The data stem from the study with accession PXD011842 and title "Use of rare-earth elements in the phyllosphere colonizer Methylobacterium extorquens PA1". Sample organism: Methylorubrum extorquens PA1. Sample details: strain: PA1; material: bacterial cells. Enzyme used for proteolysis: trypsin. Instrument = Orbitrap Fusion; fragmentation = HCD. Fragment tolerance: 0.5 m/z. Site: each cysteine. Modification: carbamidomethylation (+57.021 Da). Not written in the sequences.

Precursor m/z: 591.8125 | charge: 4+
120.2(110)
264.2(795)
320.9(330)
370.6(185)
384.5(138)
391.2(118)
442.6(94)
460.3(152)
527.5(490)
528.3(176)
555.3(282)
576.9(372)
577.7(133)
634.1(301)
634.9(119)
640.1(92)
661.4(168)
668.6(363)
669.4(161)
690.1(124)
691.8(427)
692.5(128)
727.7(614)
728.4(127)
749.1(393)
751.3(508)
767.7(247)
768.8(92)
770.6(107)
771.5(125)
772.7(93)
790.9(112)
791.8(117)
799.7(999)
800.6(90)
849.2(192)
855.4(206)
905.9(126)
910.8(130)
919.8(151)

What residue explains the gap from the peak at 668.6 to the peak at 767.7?
The separation is 99.1, consistent with valine (V) at residue mass 99.1.

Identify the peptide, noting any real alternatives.
LADRVIVTDDNPRNEEPAAIR, 99%

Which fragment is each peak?
y5 2+ 264.2; b7 2+ 384.5; y5 527.5; y5 isotope 528.3; b5 555.3; y10 2+ 576.9; y11 2+ 634.1; b6 668.6; b6 isotope 669.4; y12 2+ 691.8; y19 3+ 727.7; y13 2+ 749.1; y20 3+ 751.3; b7 767.7; b7 isotope 768.8; y14 2+ 799.7; y15 2+ 849.2; b15 2+ 855.4; y16 2+ 905.9; b16-H2O 2+ 910.8; b16 2+ 919.8

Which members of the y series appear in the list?
y5, y10, y11, y12, y13, y14, y15, y16, y19 and y20.